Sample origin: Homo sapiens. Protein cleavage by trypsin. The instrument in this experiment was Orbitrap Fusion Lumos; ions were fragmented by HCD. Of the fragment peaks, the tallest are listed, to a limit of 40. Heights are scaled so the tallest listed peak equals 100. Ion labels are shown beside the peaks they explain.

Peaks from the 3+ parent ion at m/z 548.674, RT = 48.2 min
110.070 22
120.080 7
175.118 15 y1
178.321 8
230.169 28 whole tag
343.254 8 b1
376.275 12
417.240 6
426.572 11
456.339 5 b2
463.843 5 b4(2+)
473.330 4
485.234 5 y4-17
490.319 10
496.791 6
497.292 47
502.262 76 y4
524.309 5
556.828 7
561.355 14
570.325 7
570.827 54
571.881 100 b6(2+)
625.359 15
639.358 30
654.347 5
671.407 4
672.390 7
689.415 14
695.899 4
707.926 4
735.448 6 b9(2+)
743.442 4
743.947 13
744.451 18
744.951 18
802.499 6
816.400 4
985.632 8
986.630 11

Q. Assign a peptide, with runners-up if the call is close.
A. (+229.16)-LLLK(+229.16)TDPTER (near certain, 99%)

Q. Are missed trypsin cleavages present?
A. Missed after K4; count 1.

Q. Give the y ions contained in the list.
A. y1 and y4.

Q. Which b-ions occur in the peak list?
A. b1, b2, b4, b6 and b9.

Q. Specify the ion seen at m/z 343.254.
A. For m/z 343.254, the assignment is b1: the first residue (L), charge 1+.